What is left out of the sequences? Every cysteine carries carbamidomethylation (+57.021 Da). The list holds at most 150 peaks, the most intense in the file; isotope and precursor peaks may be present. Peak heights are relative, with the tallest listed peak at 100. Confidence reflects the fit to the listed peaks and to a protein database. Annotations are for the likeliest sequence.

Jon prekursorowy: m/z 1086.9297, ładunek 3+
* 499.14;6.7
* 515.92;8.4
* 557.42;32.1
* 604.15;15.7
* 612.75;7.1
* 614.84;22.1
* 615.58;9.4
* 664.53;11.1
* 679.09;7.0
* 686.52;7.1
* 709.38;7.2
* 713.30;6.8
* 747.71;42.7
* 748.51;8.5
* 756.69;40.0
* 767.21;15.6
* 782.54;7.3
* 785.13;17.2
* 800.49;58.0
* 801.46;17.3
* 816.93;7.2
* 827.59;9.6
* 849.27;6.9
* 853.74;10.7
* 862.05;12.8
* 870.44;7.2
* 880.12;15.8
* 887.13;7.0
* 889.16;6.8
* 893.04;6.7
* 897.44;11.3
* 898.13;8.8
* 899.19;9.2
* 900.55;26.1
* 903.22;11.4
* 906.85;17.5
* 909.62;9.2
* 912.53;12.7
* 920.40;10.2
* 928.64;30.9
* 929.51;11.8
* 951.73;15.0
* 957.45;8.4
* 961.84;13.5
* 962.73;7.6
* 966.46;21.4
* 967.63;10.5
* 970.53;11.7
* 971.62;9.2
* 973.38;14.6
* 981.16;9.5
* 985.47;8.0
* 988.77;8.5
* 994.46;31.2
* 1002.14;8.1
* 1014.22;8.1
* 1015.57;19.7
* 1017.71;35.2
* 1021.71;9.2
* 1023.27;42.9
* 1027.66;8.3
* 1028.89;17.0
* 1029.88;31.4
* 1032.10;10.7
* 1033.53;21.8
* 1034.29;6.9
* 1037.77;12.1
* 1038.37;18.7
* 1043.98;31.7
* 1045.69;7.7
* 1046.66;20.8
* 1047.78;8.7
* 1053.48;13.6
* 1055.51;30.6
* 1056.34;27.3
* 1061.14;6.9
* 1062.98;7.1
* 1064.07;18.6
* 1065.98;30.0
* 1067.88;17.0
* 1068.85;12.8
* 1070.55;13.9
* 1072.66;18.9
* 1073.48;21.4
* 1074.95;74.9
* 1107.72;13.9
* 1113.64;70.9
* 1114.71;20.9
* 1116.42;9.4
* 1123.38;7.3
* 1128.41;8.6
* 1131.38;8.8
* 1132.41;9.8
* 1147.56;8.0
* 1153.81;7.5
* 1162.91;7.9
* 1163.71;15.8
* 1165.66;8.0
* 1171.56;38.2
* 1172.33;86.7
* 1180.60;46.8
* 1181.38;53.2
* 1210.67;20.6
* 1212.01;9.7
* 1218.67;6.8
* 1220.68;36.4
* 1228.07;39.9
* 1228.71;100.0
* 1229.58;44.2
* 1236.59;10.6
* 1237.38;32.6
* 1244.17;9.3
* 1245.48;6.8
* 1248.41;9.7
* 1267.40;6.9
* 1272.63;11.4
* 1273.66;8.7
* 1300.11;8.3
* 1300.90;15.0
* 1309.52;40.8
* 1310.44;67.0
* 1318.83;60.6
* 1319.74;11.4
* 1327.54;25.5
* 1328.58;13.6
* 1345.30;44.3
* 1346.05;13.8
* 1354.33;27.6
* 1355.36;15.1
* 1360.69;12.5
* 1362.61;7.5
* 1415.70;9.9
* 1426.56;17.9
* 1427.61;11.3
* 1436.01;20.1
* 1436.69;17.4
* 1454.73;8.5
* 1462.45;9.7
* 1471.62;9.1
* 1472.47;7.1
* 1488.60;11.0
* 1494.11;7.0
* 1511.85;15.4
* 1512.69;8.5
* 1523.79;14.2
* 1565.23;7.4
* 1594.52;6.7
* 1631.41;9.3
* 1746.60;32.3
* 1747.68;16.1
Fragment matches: 800.49 -> y8+, 928.64 -> y9+, 1113.64 -> y11+, 557.42 -> y11++, 1228.71 -> y12+, 664.53 -> y13++, 1511.85 -> y15+, 756.69 -> y15++, 970.53 -> y19++, 1055.51 -> y21++, 1180.60 -> y23++, 1237.38 -> y24++, 1318.83 -> y25++, 1354.33 -> y26++, 1436.01 -> y27++, 909.62 -> b17++, 966.46 -> b18++, 1015.57 -> b19++, 1073.48 -> b20++, 1165.66 -> b22++, 782.54 -> y8-H2O+, 1210.67 -> y12-H2O+, 900.55 -> b17-H2O++, 1220.68 -> b23-H2O++, 870.44 -> a8+, 1033.53 -> a9+, 801.46 -> y8+ isotope, 929.51 -> y9+ isotope, 1114.71 -> y11+ isotope, 1512.69 -> y15+ isotope
Peptide: TASQYAYLYSGIKNADAIVN(deam)GKKPVSSLGIK with an M+1 precursor (prob. 90%)
Mods: deamidation on N20; Chemical formula: C147H237N37O46; Theoretical neutral mass: 3256.7343 Da; Bonds covered: 14 of 30; Source protein: Oligopeptide ABC transporter, substrate binding protein (oppA, F9UN51); Location: 127-157; Organism: Lactiplantibacillus plantarum

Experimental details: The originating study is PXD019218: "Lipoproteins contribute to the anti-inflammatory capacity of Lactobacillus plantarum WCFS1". The sample was taken from Lactiplantibacillus plantarum WCFS1. Culture supernatant proteins TCA-precipitated, SDS-PAGE, five gel slices per sample, in-gel trypsin digestion, C18 cleanup, nanoLC (EASY-nLC) on LTQ Orbitrap XL, label-free quantitation. The sample: strain: WCFS1; material: culture supernatant proteins; medium: chemically defined medium; extract: TCA precipitation, SDS-PAGE gel slices; genotype: lgt deletion mutant; fraction: gel slice 5. The peptides result from digestion with trypsin. For these spectra the fragmentation method was CID. Fragment m/z values are accurate only to about 0.5.